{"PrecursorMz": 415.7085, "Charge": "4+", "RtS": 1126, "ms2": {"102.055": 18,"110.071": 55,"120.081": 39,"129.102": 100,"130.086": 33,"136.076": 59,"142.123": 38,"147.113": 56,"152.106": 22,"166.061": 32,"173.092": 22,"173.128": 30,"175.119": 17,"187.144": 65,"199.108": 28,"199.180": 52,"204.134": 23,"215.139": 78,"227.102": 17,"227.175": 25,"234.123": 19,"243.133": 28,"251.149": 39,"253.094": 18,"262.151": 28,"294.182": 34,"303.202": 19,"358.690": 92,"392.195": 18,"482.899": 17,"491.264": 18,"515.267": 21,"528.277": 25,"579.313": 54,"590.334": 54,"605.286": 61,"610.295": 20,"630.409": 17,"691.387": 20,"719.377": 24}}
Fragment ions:
mz,ion
147.113,y1 +K
610.295,y10(2+)
215.139,b2 +LT
129.102,y1-18
130.086,y1-17
173.092,y3-17(2+)
491.264,y4-18
294.182,b3-18
187.144,a2
102.055,imm(E)
110.071,imm(H)
120.081,imm(F)
136.076,imm(Y)
Top candidate: LTPETATHYHFTNK
Conf.: toss-up, 60%
Could also be: none of these (toss-up, 40%)
Measured neutral mass: 1658.805 Da

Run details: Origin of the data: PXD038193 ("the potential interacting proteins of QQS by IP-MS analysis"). Origin (species): Arabidopsis thaliana. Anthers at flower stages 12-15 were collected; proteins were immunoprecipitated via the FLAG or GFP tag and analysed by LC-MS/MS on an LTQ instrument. Conditions of this sample: material: anthers; time: flower stage 12-15; genotype: wild type; extract: anti-FLAG immunoprecipitation. Protease: trypsin. Acquisition details: instrument LTQ, fragmentation HCD.